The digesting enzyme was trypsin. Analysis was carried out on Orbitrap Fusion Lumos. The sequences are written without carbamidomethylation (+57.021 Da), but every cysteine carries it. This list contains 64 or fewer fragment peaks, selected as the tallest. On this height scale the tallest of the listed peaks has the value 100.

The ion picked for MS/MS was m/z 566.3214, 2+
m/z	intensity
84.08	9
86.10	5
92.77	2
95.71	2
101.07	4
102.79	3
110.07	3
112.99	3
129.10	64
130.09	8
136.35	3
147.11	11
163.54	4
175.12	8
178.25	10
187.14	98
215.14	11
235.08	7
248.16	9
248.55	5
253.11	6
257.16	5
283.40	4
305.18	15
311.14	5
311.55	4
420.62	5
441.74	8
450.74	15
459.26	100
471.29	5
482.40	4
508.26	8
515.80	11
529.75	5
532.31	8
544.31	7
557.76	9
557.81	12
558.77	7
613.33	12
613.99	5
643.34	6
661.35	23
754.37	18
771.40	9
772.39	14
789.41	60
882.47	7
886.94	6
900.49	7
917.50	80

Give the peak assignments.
[(84.08, "immonium K-NH3"), (86.10, "immonium L/I"), (101.07, "immonium Q"), (129.10, "y1-H2O"), (130.09, "y1-NH3"), (147.11, "y1"), (187.14, "a2"), (215.14, "b2"), (248.16, "y2"), (257.16, "int. KQ"), (305.18, "y3"), (450.74, "y8-NH3 2+"), (459.26, "y8 2+"), (471.29, "b4"), (515.80, "y9 2+"), (532.31, "y5"), (557.81, "parent-NH3 2+"), (643.34, "y6-H2O"), (661.35, "y6"), (771.40, "y7-H2O"), (772.39, "y7-NH3"), (789.41, "y7"), (917.50, "y8")]

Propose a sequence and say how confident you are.
TIKQENIGTK [0.99]

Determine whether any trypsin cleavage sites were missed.
Number missed: 1, directly after K3.